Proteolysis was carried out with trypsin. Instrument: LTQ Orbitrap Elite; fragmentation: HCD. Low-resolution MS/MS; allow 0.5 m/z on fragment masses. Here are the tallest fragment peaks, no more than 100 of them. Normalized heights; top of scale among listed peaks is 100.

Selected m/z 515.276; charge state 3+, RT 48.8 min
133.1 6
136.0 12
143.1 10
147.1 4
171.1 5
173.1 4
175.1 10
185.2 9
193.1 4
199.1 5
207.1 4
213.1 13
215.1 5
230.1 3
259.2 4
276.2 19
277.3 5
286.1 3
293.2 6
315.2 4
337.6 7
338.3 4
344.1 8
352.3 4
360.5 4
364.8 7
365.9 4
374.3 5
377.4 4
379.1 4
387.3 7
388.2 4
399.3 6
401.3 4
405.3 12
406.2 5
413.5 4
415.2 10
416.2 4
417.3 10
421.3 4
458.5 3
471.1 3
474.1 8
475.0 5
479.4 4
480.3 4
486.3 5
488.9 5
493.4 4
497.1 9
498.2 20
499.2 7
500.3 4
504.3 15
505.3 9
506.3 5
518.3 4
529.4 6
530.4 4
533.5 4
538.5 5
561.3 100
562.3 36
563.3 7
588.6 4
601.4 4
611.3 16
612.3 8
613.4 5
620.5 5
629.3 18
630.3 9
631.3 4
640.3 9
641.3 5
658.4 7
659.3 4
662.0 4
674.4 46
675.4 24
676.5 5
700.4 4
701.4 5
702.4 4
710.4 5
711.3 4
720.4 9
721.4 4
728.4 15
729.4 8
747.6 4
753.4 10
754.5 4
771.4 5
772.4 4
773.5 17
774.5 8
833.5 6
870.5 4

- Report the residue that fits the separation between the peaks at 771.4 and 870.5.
  The peaks are 99.1 apart, matching valine (V) with residue mass 99.1.

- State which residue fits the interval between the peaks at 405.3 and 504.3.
  Here the gap is 99.0, a match for valine (V) with its residue mass of 99.1.

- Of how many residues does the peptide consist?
  Residues: 15.

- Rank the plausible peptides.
  AAPDMATIVLGVETR
Assignment confidence: near certain

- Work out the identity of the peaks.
  175.1 is y1+; 276.2 is y2+; 405.3 is y3+; 504.3 is y4+; 561.3 is y5+; 674.4 is y6+; 773.5 is y7+; 143.1 is b2+; 658.4 is b7+; 771.4 is b8+; 870.5 is b9+; 640.3 is b7-H2O+; 562.3 is y5+ iso1; 675.4 is y6+ iso1; 774.5 is y7+ iso1

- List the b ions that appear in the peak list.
  b2, b7, b8 and b9.

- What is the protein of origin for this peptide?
  SIMPL domain-containing protein (MCON_1475, F4BTC6, Methanothrix soehngenii), residues 42 to 56.

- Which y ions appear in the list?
  y1, y2, y3, y4, y5, y6 and y7.

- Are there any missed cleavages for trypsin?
  None were missed.